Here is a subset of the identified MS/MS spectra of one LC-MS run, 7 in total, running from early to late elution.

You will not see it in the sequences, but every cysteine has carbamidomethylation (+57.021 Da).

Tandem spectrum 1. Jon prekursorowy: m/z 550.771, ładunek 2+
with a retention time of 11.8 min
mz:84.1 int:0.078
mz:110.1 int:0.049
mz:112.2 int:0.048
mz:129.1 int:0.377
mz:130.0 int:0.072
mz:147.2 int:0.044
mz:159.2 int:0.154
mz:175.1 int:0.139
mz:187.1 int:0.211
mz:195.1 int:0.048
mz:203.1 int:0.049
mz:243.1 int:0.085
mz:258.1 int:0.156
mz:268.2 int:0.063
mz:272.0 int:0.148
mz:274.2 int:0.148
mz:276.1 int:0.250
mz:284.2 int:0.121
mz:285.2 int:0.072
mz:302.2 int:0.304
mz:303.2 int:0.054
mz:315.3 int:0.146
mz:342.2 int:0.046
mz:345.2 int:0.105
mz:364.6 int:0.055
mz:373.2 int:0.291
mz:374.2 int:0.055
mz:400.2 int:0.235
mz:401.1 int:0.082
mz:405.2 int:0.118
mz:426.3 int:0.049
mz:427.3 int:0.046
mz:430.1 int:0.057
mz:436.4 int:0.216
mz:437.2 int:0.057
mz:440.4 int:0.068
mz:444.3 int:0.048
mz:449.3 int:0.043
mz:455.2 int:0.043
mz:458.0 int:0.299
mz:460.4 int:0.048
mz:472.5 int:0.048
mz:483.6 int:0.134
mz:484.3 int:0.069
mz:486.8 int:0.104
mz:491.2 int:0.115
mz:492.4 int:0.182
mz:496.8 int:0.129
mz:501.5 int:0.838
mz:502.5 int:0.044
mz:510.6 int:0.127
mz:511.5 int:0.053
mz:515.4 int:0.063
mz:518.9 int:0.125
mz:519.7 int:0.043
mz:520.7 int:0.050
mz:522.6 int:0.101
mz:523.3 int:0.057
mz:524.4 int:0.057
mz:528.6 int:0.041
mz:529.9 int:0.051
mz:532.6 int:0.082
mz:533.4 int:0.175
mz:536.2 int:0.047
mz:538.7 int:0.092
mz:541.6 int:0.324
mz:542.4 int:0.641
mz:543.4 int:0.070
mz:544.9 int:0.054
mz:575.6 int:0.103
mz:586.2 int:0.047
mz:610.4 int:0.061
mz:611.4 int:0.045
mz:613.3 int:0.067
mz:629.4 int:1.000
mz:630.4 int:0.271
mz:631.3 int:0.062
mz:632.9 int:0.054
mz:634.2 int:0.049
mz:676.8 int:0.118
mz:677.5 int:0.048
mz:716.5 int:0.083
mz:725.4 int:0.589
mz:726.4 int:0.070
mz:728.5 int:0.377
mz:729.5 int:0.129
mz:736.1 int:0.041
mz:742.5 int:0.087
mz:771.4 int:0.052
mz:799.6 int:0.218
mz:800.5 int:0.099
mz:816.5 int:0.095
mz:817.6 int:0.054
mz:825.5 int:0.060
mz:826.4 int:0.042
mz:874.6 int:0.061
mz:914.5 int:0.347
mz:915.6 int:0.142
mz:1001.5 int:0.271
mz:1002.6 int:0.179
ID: VSDAVSHETR
Match confidence: 99%
Lower-ranked matches: none close
PTMs: none
Molecular formula: C44H73N15O18
Share of listed intensity explained: 51%
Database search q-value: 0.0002
Species: Toxoplasma gondii
Observed mass: 1099.527 Da
Peak labels:
- 629.4: y5
- 501.5: y9++
- 728.5: y6
- 914.5: y8
- 541.6: precursor-H2O++
- 302.2: b3
- 458.0: y8++
- 373.2: b4
- 630.4: y5 13C
- 1001.5: y9
- 276.1: y2
- 400.2: y7++
- 799.6: y7
- 187.1: b2
- 1002.6: y9 13C
- 159.2: a2
- 274.2: a3
- 315.3: y5++
- 915.6: y8 13C
- 175.1: y1
- 729.5: y6 13C
- 284.2: b3-H2O
- 405.2: y3
- 345.2: a4
- 800.5: y7 13C
- 825.5: b8
- 374.2: b4 13C
- 110.1: imm. H
- 444.3: a5

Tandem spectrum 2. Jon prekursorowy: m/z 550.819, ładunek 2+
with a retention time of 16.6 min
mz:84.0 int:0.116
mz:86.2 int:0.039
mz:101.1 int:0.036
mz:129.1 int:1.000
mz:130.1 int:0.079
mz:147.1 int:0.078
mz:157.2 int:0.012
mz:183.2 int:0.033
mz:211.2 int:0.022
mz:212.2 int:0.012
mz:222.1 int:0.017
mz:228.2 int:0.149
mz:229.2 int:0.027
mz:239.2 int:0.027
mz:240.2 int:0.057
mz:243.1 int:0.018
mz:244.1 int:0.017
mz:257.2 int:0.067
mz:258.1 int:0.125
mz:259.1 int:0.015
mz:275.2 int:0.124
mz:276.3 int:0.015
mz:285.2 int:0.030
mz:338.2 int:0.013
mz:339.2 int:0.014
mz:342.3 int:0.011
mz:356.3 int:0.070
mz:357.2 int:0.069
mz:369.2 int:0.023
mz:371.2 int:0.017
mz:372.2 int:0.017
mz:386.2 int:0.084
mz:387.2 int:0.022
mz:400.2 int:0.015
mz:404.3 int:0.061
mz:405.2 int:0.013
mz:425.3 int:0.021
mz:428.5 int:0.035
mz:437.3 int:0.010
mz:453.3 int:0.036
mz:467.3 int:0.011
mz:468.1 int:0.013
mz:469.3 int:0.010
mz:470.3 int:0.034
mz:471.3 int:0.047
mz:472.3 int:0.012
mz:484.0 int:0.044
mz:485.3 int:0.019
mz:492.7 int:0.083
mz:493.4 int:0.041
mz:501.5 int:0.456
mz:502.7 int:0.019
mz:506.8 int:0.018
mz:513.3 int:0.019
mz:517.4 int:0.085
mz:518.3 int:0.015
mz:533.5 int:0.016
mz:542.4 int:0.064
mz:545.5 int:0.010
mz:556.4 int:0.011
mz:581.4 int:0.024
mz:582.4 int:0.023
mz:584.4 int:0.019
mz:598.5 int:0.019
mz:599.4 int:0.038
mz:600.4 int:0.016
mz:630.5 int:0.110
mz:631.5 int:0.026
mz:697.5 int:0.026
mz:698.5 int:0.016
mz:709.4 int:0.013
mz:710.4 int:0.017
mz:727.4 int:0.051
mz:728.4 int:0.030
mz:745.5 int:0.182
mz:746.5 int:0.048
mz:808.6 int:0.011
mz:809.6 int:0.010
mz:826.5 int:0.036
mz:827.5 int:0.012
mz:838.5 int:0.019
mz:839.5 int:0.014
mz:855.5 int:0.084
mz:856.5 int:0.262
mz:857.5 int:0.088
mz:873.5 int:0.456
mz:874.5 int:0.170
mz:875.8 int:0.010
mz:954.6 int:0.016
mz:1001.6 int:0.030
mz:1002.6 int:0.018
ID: VKQDLLEQK
Match confidence: 99%
Lower-ranked matches: none close
PTMs: none
Molecular formula: C48H85N13O16
Share of listed intensity explained: 74%
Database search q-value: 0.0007
Species: Toxoplasma gondii
Observed mass: 1099.623 Da
Peak labels:
- 129.1: y1-H2O
- 501.5: y8++
- 873.5: y7
- 856.5: y7-NH3
- 745.5: y6
- 874.5: y7 13C
- 228.2: b2
- 258.1: y2-NH3
- 275.2: y2
- 630.5: y5
- 857.5: y7-NH3 13C
- 517.4: y4
- 855.5: y7-H2O
- 386.2: y3-H2O
- 147.1: y1
- 356.3: b3
- 257.2: y2-H2O
- 404.3: y3
- 727.4: y6-H2O
- 746.5: y6 13C
- 471.3: b4
- 86.2: imm. L/I
- 826.5: b7
- 453.3: b4-H2O
- 1001.6: y8
- 697.5: b6
- 631.5: y5 13C
- 211.2: b2-NH3
- 1002.6: y8 13C
- 698.5: b6 13C
- 518.3: y4 13C
- 405.2: y3 13C
- 472.3: b4 13C
- 827.5: b7 13C

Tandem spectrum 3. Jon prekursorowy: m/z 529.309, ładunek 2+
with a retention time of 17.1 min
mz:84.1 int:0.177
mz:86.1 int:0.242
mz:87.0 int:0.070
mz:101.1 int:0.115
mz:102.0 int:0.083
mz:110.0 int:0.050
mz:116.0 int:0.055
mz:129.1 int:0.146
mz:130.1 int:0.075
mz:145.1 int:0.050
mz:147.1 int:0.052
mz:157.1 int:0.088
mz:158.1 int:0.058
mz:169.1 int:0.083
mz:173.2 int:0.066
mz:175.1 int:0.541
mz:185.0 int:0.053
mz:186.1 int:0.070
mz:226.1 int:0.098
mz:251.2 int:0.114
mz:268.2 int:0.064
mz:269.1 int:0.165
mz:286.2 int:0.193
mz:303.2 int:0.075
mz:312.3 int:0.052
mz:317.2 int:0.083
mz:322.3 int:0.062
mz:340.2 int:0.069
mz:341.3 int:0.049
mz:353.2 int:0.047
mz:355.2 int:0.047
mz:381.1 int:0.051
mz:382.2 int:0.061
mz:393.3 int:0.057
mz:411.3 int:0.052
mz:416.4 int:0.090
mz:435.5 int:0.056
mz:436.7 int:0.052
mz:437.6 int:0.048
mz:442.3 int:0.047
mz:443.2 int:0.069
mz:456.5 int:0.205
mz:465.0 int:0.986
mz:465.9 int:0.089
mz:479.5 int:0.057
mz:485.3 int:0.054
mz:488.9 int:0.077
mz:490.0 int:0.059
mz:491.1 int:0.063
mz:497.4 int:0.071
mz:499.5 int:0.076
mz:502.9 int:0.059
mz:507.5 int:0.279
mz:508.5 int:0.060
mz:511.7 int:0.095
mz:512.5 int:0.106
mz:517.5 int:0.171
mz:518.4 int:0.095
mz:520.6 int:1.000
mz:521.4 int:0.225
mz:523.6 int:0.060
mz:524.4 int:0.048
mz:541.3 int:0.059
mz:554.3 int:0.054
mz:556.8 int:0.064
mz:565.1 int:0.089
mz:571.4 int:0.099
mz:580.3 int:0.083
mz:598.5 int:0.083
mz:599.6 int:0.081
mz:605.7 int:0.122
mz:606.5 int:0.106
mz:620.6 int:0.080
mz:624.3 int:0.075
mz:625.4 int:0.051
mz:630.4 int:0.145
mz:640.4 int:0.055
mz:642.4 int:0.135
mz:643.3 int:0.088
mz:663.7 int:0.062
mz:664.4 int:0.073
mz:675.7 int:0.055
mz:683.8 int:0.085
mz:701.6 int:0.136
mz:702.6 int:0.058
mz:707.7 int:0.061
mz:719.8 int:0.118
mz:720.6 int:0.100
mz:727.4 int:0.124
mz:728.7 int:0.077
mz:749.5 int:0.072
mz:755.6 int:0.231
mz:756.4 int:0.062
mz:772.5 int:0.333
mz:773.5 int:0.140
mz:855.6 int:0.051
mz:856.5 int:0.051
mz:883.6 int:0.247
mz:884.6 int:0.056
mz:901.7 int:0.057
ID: ERAALTIQR
Match confidence: 99%
Lower-ranked matches: none close
PTMs: none
Molecular formula: C44H80N16O14
Share of listed intensity explained: 47%
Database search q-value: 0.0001
Species: Toxoplasma gondii
Observed mass: 1056.603 Da
Peak labels:
- 520.6: precursor-H2O++
- 465.0: y8++
- 175.1: y1
- 772.5: y7
- 883.6: b8
- 86.1: imm. L/I
- 755.6: b7
- 286.2: b2
- 517.5: y4
- 269.1: b2-NH3
- 630.4: y5
- 773.5: y7 13C
- 701.6: y6
- 642.4: b6
- 416.4: y3
- 624.3: b6-H2O
- 303.2: y2
- 340.2: b3-NH3
- 268.2: b2-H2O
- 756.4: b7 13C
- 541.3: b5
- 702.6: y6 13C
- 884.6: b8 13C
- 411.3: b4-NH3

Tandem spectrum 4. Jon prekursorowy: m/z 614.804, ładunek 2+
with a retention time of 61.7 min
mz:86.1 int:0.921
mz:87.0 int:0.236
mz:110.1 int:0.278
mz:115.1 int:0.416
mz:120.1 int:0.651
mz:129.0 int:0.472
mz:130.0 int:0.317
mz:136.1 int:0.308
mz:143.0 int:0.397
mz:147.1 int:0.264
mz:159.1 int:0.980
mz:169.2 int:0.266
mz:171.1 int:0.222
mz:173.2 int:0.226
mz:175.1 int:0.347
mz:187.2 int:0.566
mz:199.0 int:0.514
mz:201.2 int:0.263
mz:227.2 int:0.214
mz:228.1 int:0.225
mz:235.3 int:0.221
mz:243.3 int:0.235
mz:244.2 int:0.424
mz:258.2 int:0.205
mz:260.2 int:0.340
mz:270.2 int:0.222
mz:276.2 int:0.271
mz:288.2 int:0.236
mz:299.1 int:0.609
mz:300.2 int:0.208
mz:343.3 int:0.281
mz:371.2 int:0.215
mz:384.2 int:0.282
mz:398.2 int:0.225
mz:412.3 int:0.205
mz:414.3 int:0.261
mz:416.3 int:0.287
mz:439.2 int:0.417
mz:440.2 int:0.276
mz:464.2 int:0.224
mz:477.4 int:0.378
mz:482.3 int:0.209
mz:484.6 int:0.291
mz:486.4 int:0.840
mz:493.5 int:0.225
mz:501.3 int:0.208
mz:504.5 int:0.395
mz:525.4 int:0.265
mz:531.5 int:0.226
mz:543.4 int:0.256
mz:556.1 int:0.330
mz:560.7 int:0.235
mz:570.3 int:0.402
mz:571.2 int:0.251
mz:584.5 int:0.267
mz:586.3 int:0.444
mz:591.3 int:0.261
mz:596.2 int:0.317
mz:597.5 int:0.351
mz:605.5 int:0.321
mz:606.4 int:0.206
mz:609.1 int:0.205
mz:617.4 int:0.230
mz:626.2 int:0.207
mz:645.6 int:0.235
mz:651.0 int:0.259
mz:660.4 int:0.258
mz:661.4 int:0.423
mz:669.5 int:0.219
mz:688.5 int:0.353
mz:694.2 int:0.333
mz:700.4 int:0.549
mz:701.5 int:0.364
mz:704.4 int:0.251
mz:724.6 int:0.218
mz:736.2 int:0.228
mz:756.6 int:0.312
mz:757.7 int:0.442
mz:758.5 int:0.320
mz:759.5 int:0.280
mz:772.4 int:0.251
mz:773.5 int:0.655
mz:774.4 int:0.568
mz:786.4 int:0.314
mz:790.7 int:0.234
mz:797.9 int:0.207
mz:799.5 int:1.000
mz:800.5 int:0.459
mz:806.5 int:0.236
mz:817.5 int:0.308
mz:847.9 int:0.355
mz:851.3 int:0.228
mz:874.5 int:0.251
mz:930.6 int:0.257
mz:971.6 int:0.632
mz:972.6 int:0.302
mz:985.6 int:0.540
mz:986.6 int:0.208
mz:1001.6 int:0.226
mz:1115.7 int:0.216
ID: AATWVNFYEK
Match confidence: 99%
Lower-ranked matches: none close
PTMs: none
Molecular formula: C59H81N13O16
Share of listed intensity explained: 25%
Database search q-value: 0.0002
Species: Toxoplasma gondii
Observed mass: 1227.593 Da
Peak labels:
- 799.5: y6
- 159.1: imm. W
- 120.1: imm. F
- 700.4: y5
- 985.6: y7
- 800.5: y6 13C
- 586.3: y4
- 244.2: b3
- 439.2: y3
- 115.1: a2
- 143.0: b2
- 136.1: imm. Y
- 276.2: y2
- 147.1: y1
- 772.4: b7-H2O
- 493.5: y7++
- 986.6: y7 13C
- 501.3: a5
- 258.2: y2-H2O
- 412.3: b4-H2O

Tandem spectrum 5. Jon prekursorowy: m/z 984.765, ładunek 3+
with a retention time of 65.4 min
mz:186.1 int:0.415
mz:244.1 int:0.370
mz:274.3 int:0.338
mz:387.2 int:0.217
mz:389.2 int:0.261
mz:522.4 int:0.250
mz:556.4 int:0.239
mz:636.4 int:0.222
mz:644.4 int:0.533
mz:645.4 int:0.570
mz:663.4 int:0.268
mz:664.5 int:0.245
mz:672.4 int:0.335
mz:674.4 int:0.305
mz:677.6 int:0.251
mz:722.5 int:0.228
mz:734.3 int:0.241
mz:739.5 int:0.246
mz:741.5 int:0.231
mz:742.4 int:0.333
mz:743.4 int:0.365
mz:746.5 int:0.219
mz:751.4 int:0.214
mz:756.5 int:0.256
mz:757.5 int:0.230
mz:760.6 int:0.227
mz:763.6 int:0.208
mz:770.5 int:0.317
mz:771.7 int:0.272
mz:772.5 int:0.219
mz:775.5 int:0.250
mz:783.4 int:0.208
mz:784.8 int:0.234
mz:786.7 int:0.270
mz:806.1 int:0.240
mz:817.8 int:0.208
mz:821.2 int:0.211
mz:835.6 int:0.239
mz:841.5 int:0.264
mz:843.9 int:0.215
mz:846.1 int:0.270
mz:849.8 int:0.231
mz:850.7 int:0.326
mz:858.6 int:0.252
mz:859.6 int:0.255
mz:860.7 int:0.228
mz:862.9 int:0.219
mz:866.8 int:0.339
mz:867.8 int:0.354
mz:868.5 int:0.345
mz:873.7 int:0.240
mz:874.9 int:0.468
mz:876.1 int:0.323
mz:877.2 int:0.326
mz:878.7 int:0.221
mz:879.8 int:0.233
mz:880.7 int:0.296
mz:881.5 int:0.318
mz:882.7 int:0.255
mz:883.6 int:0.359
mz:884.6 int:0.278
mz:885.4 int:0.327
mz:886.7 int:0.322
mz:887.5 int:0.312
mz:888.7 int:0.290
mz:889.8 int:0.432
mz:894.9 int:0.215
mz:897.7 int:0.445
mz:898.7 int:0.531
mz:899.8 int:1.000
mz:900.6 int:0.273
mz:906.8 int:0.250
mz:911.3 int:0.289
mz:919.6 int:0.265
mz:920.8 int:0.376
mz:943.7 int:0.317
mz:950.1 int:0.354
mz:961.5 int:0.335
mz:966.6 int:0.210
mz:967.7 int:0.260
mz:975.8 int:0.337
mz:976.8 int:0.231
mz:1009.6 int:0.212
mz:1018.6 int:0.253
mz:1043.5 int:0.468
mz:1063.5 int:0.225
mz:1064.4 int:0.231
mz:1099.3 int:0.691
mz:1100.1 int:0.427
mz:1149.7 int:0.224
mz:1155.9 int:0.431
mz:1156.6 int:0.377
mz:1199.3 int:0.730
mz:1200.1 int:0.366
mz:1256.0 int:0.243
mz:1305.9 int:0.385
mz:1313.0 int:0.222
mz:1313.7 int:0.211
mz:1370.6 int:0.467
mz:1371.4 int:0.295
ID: NVDNLSLANISGGGGNDDDDGYDERDVR
Match confidence: 90%
Lower-ranked matches: none close
PTMs: none
Molecular formula: C117H182N38O52
Share of listed intensity explained: 17%
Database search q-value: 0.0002
Species: Toxoplasma gondii
Observed mass: 2951.273 Da
Peak labels:
- 1199.3: y23++
- 1099.3: y21++
- 1155.9: y22++
- 186.1: a2
- 950.1: y18++
- 274.3: y2
- 742.4: b16++
- 674.4: y5
- 389.2: y3
- 756.5: b7
- 1256.0: y24++
- 556.4: b5
- 1063.5: y20++
- 1009.6: y8
- 821.2: y14++

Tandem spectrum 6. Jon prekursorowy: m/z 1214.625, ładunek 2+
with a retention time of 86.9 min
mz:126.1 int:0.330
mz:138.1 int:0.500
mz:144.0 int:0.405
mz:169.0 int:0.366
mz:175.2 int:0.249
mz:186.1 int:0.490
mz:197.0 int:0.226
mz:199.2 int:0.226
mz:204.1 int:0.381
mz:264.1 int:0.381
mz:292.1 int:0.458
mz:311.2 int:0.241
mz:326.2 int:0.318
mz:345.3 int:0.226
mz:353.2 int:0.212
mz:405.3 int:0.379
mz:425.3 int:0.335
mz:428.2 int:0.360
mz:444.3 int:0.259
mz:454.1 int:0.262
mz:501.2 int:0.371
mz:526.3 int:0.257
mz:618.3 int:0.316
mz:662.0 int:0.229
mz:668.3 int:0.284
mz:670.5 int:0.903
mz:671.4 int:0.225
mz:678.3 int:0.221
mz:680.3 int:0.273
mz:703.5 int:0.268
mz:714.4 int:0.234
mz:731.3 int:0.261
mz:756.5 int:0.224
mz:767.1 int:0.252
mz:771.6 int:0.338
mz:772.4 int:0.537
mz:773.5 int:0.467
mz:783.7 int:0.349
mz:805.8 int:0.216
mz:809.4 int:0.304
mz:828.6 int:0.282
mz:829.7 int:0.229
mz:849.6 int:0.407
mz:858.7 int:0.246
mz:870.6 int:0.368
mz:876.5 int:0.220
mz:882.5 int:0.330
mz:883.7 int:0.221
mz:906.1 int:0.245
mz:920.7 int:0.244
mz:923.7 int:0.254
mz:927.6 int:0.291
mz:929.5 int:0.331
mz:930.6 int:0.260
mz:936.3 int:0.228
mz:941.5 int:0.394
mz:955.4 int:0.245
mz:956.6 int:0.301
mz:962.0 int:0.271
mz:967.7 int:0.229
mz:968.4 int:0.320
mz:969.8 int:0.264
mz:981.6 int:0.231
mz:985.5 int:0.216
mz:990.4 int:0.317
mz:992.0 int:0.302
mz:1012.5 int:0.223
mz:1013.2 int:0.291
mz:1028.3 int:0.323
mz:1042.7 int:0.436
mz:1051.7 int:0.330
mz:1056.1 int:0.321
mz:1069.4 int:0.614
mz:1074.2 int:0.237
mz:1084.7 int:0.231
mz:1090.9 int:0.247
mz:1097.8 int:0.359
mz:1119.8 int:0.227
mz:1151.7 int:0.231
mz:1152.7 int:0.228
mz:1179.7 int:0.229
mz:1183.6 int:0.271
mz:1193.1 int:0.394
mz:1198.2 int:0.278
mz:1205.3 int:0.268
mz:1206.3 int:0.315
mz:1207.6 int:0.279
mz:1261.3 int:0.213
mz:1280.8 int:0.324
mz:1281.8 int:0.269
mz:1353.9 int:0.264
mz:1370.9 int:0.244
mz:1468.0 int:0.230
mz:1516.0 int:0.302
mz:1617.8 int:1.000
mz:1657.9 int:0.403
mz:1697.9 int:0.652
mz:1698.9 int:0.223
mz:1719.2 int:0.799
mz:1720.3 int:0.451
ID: CMLGGVLSCGLTHTAVTPLDVVK
Match confidence: 99%
Lower-ranked matches: none close
PTMs: only the fixed ones
Molecular formula: C104H178N28O32S3
Share of listed intensity explained: 26%
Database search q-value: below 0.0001
Species: Toxoplasma gondii
Observed mass: 2427.235 Da
Peak labels:
- 670.5: y6
- 1697.9: y16
- 1069.4: y21++
- 292.1: b2
- 1042.7: y10
- 849.6: y16++
- 1657.9: b16
- 264.1: a2
- 405.3: b3
- 870.6: y8
- 771.6: y7
- 1280.8: y12
- 618.3: b6
- 1281.8: y12 13C
- 703.5: a7
- 444.3: b4-H2O
- 923.7: y9-H2O
- 906.1: y17++
- 714.4: b7-NH3
- 1179.7: y11
- 345.3: y3
- 671.4: y6 13C
- 1698.9: y16 13C

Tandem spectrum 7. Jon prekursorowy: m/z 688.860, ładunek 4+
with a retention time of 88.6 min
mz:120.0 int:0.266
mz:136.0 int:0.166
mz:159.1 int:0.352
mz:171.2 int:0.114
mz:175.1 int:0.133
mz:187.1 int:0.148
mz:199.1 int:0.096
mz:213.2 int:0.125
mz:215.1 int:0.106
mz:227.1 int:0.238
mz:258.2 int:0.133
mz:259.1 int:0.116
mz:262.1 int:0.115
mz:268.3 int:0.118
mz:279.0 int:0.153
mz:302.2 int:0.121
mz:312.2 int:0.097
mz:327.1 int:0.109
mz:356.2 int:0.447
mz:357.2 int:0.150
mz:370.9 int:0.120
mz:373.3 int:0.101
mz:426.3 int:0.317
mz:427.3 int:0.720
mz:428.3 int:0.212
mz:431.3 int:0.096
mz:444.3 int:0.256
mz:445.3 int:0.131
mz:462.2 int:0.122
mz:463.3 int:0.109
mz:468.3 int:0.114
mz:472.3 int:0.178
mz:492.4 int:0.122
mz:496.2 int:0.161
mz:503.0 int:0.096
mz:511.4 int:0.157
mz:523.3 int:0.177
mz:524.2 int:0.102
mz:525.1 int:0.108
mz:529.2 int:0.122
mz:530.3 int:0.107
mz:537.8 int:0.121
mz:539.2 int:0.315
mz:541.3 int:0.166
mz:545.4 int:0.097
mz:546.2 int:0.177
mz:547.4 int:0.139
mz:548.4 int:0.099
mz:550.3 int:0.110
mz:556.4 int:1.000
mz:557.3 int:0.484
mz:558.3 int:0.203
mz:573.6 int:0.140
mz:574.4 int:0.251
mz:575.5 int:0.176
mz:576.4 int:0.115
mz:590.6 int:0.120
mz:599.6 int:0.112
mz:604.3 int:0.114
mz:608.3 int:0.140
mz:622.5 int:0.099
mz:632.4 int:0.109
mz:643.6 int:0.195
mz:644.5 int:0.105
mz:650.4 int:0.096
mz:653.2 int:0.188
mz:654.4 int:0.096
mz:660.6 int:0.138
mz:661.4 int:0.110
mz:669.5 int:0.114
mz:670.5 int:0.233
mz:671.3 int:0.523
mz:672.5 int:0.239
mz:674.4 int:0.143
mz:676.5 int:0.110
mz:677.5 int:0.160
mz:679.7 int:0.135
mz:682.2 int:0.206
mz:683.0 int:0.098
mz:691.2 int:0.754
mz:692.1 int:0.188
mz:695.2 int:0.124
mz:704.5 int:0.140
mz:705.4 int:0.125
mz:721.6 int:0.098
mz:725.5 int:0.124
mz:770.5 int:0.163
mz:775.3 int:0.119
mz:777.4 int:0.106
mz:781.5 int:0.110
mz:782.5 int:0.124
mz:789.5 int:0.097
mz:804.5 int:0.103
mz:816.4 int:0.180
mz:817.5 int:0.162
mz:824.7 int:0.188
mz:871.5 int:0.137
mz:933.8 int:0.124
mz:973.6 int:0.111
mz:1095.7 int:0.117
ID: SVDAAIPEEAFNQPPTLTTTLPNGIR
Match confidence: 90%
Lower-ranked matches: none close
PTMs: none
Molecular formula: C121H194N32O41
Share of listed intensity explained: 24%
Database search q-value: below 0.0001
Species: Toxoplasma gondii
Observed mass: 2751.411 Da
Peak labels:
- 556.4: y5
- 691.2: y13++
- 159.1: a2
- 426.3: b5-H2O
- 539.2: b6-H2O or y5-NH3
- 120.0: imm. F
- 444.3: b5
- 770.5: y7
- 187.1: b2
- 871.5: y8
- 175.1: y1
- 302.2: b3
- 669.5: y6
- 373.3: b4

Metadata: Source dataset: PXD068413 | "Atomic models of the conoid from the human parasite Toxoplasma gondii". Source species: Toxoplasma gondii. The proteins had been digested by trypsin. Acquisition was done on Orbitrap Eclipse. Fragment masses are of low resolution, good to about 0.5 m/z.